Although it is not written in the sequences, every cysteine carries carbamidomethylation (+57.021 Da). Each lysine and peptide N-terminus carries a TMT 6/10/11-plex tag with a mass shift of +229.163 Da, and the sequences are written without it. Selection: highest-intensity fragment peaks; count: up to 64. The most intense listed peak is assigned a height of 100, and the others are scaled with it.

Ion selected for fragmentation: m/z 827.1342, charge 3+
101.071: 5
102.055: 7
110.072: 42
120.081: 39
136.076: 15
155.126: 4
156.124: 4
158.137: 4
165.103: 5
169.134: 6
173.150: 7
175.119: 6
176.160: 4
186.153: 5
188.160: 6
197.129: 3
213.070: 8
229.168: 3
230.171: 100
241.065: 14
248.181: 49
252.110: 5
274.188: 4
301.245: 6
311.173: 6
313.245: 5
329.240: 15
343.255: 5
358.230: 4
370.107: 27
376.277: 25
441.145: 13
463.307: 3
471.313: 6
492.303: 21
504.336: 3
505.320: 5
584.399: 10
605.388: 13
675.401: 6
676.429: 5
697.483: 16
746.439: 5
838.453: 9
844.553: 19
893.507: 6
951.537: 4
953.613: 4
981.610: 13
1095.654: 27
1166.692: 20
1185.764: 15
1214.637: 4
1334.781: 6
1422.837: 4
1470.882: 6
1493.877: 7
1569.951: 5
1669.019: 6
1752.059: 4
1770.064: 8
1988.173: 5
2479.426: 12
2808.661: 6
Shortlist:
  QLLLFHNAVSAYFAGNQK: 99%
Modified residues: only the fixed ones; Monoisotopic mass: 2478.3789 Da; Share of listed intensity explained: 51%; Bonds covered: 14 of 17; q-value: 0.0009; From protein: Arfaptin-2 (ARFIP2, P53365); Location: 297-314; Organism: Homo sapiens; Stretches of unproven order: S10-Y12, G15-N16
Matched peaks: 376.277 y1, 504.336 y2, 675.401 y4, 746.439 y5, 893.507 y6, 1214.637 y9, 358.230 b1, 471.313 b2, 584.399 b3, 697.483 b4, 844.553 b5, 981.610 b6, 1095.654 b7, 1166.692 b8, 1334.781 b10-H2O, 953.613 a6, 101.071 imm Q, 110.072 imm H, 120.081 imm F, 136.076 imm Y, 230.171 intact tag

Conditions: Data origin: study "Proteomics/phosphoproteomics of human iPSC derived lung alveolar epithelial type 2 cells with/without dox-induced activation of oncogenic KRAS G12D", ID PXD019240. Source organism: Homo sapiens. Recorded for this sample: strain: iPSC line with NKX2-1 GFP and SFTPC tdTomato reporters; material: iPSC-derived alveolar epithelial type 2 cells; genotype: doxycycline-inducible KRAS G12D in AAVS1; extract: whole proteome; tmt mix: doxycycline vs vehicle. Proteolysis was carried out with trypsin. The mass spectrometer was Q Exactive HF-X. Fragment peaks have been charge-reduced to 1+ wherever their charge could be determined.